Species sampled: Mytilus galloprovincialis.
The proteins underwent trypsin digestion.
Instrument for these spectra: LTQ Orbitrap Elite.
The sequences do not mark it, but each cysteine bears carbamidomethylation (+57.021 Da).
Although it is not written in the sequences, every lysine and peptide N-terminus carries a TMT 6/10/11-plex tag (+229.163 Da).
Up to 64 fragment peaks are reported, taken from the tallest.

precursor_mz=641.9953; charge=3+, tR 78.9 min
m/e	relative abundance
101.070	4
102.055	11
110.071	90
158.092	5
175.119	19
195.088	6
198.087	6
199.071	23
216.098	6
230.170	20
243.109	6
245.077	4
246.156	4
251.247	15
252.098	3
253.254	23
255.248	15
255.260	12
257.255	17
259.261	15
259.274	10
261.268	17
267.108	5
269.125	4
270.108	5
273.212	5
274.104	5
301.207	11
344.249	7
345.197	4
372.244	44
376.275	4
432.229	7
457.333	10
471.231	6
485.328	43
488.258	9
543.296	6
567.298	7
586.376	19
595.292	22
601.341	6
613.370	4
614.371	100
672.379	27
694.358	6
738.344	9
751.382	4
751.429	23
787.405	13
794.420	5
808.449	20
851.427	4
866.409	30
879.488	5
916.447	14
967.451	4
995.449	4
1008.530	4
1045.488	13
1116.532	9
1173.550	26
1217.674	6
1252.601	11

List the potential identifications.
AAIEHGAEEDAINQAR
Certainty: 99%

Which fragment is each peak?
m/z 101.070: Imm-Q
m/z 102.055: Imm-E
m/z 110.071: Imm-H
m/z 158.092: y1-NH3
m/z 175.119: y1
m/z 195.088: internal HG
m/z 230.170: whole tag
m/z 243.109: internal NQ
m/z 245.077: internal ED
m/z 246.156: y2
m/z 267.108: internal EH
m/z 273.212: a1
m/z 301.207: b1
m/z 344.249: a2
m/z 372.244: b2
m/z 457.333: a3
m/z 471.231: y4-NH3
m/z 485.328: b3
m/z 488.258: y4
m/z 586.376: a4
m/z 601.341: y5
m/z 614.371: b4
m/z 672.379: y6
m/z 751.429: b5
m/z 787.405: y7
m/z 808.449: b6
m/z 879.488: b7
m/z 916.447: y8
m/z 1008.530: b8
m/z 1045.488: y9
m/z 1116.532: y10
m/z 1173.550: y11
m/z 1252.601: b10